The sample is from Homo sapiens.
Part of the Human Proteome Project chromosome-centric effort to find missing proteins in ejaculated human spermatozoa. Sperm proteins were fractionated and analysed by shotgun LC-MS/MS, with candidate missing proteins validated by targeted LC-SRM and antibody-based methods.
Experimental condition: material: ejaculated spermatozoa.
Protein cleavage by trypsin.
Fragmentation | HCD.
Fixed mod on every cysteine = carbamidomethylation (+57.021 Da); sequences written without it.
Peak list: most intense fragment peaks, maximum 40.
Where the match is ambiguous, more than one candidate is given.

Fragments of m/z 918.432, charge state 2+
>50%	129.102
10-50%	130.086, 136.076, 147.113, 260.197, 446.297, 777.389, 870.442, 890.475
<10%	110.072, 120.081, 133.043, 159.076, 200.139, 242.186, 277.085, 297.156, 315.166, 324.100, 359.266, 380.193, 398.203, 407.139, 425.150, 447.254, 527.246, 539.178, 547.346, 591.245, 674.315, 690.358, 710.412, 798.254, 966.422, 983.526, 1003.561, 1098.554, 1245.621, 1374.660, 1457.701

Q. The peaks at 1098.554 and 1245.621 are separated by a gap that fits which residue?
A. A difference of 147.067 is observed; it matches phenylalanine (F), residue mass 147.068.

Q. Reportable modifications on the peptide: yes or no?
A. Yes. Reportable: oxidation on M4.

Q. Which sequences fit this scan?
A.
- DAKM[+15.9949]EFDICYTSVLK	99%

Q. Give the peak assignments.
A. 120.081 immonium F; 129.102 y1-H2O; 130.086 y1-NH3; 133.043 immonium C(cam); 136.076 immonium Y; 147.113 y1; 159.076 a2; 200.139 internal-AK; 242.186 y2-H2O; 260.197 y2; 277.085 internal-M[+15.9949]E; 297.156 b3-H2O; 315.166 b3; 324.100 internal-CY; 359.266 y3; 398.203 b4-CH4SO; 407.139 internal-CYT-H2O; 425.150 internal-CYT; 446.297 y4; 527.246 b5-CH4SO; 539.178 internal-M[+15.9949]EFD; 547.346 y5; 591.245 b5; 674.315 b6-CH4SO; 710.412 y6; 870.442 y7; 966.422 b8; 983.526 y8; 1098.554 y9; 1245.621 y10; 1374.660 y11; 1457.701 y12-CH4SO